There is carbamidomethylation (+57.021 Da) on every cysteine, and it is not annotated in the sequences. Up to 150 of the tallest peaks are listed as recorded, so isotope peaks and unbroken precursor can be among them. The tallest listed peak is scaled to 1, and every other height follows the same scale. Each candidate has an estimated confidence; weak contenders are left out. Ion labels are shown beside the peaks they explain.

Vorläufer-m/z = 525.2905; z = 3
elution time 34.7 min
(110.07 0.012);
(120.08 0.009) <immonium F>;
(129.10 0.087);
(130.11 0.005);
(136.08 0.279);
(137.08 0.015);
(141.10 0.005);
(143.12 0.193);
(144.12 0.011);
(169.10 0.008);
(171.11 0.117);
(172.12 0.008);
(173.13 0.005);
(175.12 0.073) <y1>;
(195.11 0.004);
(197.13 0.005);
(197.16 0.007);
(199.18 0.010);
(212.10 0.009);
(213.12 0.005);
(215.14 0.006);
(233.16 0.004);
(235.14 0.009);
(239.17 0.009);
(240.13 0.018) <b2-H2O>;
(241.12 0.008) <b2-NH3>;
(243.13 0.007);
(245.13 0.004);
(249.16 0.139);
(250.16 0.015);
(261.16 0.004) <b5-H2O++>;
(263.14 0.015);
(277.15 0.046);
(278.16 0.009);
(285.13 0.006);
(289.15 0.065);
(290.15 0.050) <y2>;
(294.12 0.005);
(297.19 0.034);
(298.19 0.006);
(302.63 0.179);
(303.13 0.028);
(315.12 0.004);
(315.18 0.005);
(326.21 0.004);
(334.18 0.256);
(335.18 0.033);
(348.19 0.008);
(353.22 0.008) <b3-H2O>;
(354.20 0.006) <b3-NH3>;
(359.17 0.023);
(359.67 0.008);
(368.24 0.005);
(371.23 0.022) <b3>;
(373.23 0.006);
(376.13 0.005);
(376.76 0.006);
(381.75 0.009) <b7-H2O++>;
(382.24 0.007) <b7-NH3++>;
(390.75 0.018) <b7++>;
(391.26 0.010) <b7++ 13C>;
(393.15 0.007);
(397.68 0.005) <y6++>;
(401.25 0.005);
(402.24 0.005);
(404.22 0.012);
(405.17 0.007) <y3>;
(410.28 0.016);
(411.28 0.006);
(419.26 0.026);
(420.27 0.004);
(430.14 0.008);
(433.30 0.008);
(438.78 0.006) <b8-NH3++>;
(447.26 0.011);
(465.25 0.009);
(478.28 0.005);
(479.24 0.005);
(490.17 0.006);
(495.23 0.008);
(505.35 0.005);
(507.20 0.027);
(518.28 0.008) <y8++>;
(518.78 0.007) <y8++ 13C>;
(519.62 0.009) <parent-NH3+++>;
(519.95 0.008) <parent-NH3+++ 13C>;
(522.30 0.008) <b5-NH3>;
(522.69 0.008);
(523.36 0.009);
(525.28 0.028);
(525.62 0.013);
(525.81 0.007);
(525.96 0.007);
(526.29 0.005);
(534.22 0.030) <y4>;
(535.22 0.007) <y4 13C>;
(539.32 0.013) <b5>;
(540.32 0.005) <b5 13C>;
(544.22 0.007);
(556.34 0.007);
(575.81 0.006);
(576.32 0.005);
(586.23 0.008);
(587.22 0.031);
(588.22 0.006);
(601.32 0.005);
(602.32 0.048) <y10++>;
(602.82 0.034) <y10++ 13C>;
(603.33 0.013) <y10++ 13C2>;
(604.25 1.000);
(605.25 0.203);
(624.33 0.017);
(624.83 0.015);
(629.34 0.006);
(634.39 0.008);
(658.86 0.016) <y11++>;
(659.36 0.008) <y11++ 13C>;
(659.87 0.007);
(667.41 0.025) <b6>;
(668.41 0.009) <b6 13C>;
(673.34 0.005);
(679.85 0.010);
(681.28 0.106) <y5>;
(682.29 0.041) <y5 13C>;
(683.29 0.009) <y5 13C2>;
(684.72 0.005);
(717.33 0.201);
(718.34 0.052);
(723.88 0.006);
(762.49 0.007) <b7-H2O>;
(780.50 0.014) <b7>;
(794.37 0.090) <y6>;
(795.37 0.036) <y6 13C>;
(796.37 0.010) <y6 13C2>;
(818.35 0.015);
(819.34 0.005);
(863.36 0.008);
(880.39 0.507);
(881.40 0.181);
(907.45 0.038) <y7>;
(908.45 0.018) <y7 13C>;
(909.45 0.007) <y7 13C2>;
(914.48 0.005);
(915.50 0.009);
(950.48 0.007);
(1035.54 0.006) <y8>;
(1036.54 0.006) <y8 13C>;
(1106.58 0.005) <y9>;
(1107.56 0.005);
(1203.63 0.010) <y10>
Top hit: KEIPAKIIFEDDR (prob. 90%)
Formula: C71H116N18O22
Theoretical neutral mass: 1572.8512 Da
Error: -0.9 ppm
Explained intensity: 17%
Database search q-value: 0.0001
Protein's organism: Homo sapiens
Precursor neutral mass: 1572.850 Da

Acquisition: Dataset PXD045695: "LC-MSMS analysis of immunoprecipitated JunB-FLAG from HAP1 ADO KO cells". Organism(s): Homo sapiens. The study asks whether N-terminal cysteine proteins are acetylated by NatA or oxidised by the oxygen-sensing enzyme ADO. Here, FLAG-tagged JunB was immunoprecipitated from ADO knockout HAP1 cells treated with control siRNA or siRNA against NAA10 or NAA20, with two biological replicates each. The JunB N-terminal acetylation status was then determined by LC-MS/MS. Sample details: strain: HAP1; material: cells; genotype: ADO knockout, transfected with JUNB-FLAG plasmid; health: chronic myelogenous leukemia derived cell line; treatment: non-targeting control siRNA; dose: 25 nM siRNA; medium: IMDM; extract: JUNB-FLAG immunoprecipitation (Flag-Trap), Arg-C digest. Instrument used: Orbitrap Eclipse. Fragmentation used: HCD.